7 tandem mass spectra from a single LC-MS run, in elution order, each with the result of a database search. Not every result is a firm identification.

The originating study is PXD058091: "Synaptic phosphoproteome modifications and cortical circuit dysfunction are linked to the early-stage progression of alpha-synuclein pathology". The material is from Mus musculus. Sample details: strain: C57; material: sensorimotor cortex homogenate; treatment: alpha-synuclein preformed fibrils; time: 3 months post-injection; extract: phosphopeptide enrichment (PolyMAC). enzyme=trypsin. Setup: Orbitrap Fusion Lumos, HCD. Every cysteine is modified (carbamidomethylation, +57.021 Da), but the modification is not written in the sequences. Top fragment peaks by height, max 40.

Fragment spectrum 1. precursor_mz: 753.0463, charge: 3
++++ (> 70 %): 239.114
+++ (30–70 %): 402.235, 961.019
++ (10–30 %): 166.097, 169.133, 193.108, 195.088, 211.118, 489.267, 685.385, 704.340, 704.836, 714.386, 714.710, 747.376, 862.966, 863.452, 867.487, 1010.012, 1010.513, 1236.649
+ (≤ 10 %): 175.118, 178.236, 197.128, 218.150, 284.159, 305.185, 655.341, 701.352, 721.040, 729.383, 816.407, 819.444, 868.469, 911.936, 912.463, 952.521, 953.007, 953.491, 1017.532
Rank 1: HTPVSPSSKNEKLS(ph)PVSPSAK
Assignment confidence: fairly confident, 85%
Other possibilities: none found
PTMs: phosphorylation on S14; Organism: Mus musculus; Measured neutral mass: 2256.117 Da; Residues the ladder does not order: H1-T2, P3-S14, P15-V16, A20-K21
Ion assignments:
- int. PV-CO, 169.133
- y4-NH3++, 193.108
- int. PV, 197.128
- a2, 211.118
- y2, 218.150
- b2, 239.114
- int. PVS, 284.159
- y3, 305.185
- y4, 402.235
- y5, 489.267
- y7, 685.385
- precursor-NH3+++, 747.376
- y16-H3PO4++, 819.444
- y17-H3PO4++, 862.966
- y9-H3PO4, 867.487
- y19-H3PO4++, 961.019
- y19++, 1010.012
- y19++ isotope, 1010.513

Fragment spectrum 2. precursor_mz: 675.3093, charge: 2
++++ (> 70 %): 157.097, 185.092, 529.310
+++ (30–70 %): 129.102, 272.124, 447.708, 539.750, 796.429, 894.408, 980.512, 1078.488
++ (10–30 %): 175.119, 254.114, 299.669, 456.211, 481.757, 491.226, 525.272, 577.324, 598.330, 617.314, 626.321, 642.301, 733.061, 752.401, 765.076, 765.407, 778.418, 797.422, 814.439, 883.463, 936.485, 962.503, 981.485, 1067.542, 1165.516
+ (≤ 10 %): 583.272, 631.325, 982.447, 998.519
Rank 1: SPSPSPTS(ph)PGSLR
Assignment confidence: confident, 99%
Other possibilities: none found
PTMs: phosphorylation on S8; Organism: Mus musculus; Measured neutral mass: 1348.604 Da; Residues the ladder does not order: S1-P2, P6-S8, P9-L12
Ion assignments:
- a2, 157.097
- y1, 175.119
- b2, 185.092
- b3-H2O, 254.114
- b3, 272.124
- y6-H3PO4++, 299.669
- y8++, 447.708
- b5, 456.211
- y9++, 491.226
- y5, 529.310
- y10++, 539.750
- y11++, 583.272
- y6-H3PO4, 598.330
- precursor-H3PO4++, 626.321
- y8-H3PO4, 796.429
- y9-H3PO4, 883.463
- y8, 894.408
- y10-H3PO4, 980.512
- y11-H3PO4, 1067.542
- y10, 1078.488
- y11, 1165.516

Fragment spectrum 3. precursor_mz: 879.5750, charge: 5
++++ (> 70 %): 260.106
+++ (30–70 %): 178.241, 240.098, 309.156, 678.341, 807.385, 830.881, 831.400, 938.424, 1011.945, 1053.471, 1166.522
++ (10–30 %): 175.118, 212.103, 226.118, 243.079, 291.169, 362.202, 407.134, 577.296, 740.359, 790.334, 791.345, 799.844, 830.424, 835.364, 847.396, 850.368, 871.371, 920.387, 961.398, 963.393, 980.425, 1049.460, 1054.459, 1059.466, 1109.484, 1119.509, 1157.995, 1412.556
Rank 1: MQVDQEEPHTEEQQQQPQT(ph)PAENKAESEEMETSQAGSK
Assignment confidence: tentative, 55%
Other possibilities: none found
Measured neutral mass: 4392.839 Da
Ion assignments:
- b2-NH3, 243.079
- b2, 260.106
- y3, 291.169
- y4, 362.202
- int. PQT(ph), 407.134
- y6, 577.296
- y7, 678.341
- y8, 807.385
- y9, 938.424
- y19++, 1011.945
- y10-H2O, 1049.460
- y20-H3PO4++, 1053.471

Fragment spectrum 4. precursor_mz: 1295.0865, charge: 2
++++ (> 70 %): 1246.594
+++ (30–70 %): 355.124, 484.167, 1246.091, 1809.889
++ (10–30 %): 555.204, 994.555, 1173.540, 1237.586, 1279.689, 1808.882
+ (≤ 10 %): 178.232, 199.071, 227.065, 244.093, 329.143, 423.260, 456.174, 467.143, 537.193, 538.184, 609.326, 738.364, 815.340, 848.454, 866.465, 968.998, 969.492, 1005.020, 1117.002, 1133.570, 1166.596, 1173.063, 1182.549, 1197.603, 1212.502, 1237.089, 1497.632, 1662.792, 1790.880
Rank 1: (ac)-S(ph)DQEAKPSTEDLGDKKEGEYIK
Assignment confidence: confident, 99%
Other possibilities: none found
PTMs: acetylation on the N-terminus and phosphorylation on S1; Measured neutral mass: 2588.158 Da; Residues the ladder does not order: S1-A5, P7-D11, G13-D14, G18-E19, Y20-K22
Ion assignments:
- b2-H3PO4, 227.065
- int. DQ, 244.093
- int. QEA, 329.143
- b3-H3PO4, 355.124
- y3, 423.260
- b4-H3PO4, 484.167
- b5-H3PO4, 555.204
- y5, 609.326
- y6, 738.364
- y7-H2O, 848.454
- y7, 866.465
- y17++, 968.998
- y17++ isotope, 969.492
- y8, 994.555
- y10, 1166.596
- b11-H3PO4, 1212.502
- precursor-H3PO4++, 1246.091
- precursor-H3PO4++ isotope, 1246.594
- y11, 1279.689
- b14-H3PO4, 1497.632
- y16-H2O, 1790.880
- y16, 1808.882
- y16 isotope, 1809.889

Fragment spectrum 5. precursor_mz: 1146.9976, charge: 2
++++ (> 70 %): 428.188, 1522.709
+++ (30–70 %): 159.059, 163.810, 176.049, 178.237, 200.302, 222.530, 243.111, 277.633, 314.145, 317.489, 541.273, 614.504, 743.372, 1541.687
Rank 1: NAQNINPSSS(ph)QNSQNFATYK
Assignment confidence: doubtful, 15%
Other possibilities: NAQNINPSSSQNS(ph)QNFATYK (doubtful, 15%); NAQNINPS(ph)SSQNSQNFATYK (doubtful, 10%); NAQNINPSS(ph)SQNSQNFATYK (doubtful, 10%)
Measured neutral mass: 2291.981 Da
Ion assignments (first sequence):
- b3, 314.145
- b4, 428.188
- b5, 541.273
- y6, 743.372

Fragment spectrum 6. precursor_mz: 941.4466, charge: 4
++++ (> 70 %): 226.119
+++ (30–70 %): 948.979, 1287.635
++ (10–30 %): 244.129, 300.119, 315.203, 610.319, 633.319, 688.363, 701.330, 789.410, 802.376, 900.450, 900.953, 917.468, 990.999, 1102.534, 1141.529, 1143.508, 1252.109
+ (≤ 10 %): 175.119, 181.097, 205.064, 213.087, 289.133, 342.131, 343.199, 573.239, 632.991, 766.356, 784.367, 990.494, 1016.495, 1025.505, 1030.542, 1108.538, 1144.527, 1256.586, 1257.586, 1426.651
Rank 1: ATAVPDSLCKTPEDIST(ph)PPEGTKPCLQTPVTSER
Assignment confidence: tentative, 50%
Other possibilities: ATAVPDS(ph)LCKTPEDISTPPEGTKPCLQTPVTSER (doubtful, 20%); ATAVPDSLCKT(ph)PEDISTPPEGTKPCLQTPVTSER (doubtful, 15%)
Organism: Mus musculus; Measured neutral mass: 3761.757 Da
Ion assignments (first sequence):
- y1, 175.119
- int. PD, 213.087
- b3-H2O, 226.119
- b3, 244.129
- int. CK, 289.133
- int. PDS, 300.119
- a4, 315.203
- int. PED, 342.131
- b4, 343.199
- int. PPEGTK, 610.319
- y17+++, 632.991
- y17+++ isotope, 633.319
- y6, 688.363
- int. PDSLCK, 701.330
- y7, 789.410
- y16++, 900.450
- y16++ isotope, 900.953
- y8, 917.468
- y17++, 948.979
- y18-H3PO4++, 990.494
- y18-H3PO4++ isotope, 990.999
- b10-H2O, 1025.505
- y11, 1287.635

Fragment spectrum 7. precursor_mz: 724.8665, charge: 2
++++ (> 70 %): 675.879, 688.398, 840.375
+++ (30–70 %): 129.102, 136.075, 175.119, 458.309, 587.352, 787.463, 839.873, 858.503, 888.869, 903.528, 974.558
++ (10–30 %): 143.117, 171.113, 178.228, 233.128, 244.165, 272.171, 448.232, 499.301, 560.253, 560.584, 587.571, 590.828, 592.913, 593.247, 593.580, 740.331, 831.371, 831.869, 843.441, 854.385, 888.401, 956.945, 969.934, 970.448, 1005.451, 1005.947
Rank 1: GIS(ph)HASSAIVSLAR
Assignment confidence: fairly confident, 90%
Other possibilities: none found
PTMs: phosphorylation on S3; Organism: Mus musculus; Measured neutral mass: 1447.718 Da; Residues the ladder does not order: G1-I2, S3-H4, S6-A13
Ion assignments:
- a2, 143.117
- b2, 171.113
- y1, 175.119
- b5-H3PO4, 448.232
- y12-H3PO4++, 590.828
- precursor-H3PO4++, 675.879
- y9, 903.528
- y10, 974.558